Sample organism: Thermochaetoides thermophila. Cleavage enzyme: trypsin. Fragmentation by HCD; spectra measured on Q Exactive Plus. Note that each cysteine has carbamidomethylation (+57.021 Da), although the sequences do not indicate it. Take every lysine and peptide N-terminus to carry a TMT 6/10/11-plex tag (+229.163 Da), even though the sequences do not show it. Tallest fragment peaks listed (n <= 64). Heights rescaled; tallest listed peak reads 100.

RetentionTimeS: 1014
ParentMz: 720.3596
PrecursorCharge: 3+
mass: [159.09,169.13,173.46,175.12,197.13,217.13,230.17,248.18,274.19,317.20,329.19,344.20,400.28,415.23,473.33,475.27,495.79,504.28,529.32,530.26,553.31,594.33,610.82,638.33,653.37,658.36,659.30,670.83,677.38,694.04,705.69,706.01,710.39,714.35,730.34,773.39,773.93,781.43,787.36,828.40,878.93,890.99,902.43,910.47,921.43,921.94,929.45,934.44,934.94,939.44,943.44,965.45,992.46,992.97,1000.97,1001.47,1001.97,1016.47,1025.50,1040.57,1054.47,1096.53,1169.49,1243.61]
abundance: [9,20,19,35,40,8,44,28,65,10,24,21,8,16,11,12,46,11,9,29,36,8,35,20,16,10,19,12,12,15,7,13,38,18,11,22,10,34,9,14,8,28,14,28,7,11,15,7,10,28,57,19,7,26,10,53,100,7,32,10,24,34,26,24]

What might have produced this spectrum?
SGTYWDDDKETEVR
Confidence: 0.99
Could also be: -

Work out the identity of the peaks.
mz,ion
274.19,y2
943.44,b12²⁺
495.79,y6²⁺
230.17,tag ion
553.31,y7²⁺
610.82,y8²⁺
175.12,y1
939.44,b6
1169.49,b8
1054.47,b7
638.33,b4
714.35,prec-H2O³⁺
828.40,b10²⁺
475.27,b3
504.28,y4
921.94,y13²⁺
934.94,b12-NH3²⁺
317.20,b1
159.09,imm W
878.93,b11²⁺
921.43,b6-H2O
934.44,b12-H2O²⁺

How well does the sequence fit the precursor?
Theoretical m/z 720.3601; mass error -0.7 ppm.

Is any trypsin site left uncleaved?
1 altogether: after K9.

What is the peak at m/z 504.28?
The ion y4 gives the peak at m/z 504.28; it corresponds to the last 4 residues (TEVR), charge 1+.

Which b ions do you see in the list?
b1, b3, b4, b6, b7, b8, b10, b11 and b12.